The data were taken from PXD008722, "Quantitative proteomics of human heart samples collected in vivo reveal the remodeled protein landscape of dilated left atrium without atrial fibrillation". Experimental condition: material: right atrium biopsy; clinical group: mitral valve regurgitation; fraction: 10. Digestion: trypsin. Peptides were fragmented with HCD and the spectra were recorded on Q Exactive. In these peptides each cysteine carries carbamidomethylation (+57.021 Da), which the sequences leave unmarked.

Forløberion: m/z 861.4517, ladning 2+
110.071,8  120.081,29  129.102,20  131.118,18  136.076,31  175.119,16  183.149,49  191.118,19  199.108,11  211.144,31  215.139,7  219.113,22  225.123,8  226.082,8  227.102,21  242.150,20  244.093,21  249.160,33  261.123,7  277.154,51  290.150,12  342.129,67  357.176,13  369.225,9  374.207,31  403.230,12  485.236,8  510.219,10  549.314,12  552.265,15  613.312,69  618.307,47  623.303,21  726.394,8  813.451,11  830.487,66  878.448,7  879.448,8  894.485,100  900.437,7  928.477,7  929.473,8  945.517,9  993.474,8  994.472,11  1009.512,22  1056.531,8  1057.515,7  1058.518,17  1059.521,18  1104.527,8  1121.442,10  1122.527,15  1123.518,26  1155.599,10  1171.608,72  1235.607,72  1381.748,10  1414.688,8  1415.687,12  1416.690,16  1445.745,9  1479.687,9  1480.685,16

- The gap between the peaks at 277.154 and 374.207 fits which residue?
  Measured gap 97.053 versus residue mass 97.053: a match to proline (P).

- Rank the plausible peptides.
  IYPLPEDPAIPM(+15.99)PPR
Estimated probability: 99%

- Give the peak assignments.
  immonium Y = 136.08, y1 = 175.12, a2 = 249.16, b2 = 277.15, internal PED = 342.13, y3 = 369.23, b3 = 374.21, internal PEDPA = 510.22, y5-CH4SO = 549.31, internal PLPED = 552.27, y5 = 613.31, y11^2 = 618.31, internal PEDPAI = 623.30, y6 = 726.39, y8-CH4SO = 830.49, y8 = 894.49, y9-CH4SO = 945.52, y9 = 1009.51, y11-CH4SO = 1171.61, y11 = 1235.61, y13-CH4SO = 1381.75, y13 = 1445.75

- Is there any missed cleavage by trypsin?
  Missed sites: 0.

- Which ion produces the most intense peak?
  It is y8 at m/z 894.485: the last 8 residues (PAIPMPPR), charge 1+.

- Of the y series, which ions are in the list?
  y1, y3, y5, y6, y8, y9, y11 and y13.

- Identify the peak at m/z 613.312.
  m/z 613.312 = y5; the last 5 residues (PMPPR), charge 1+.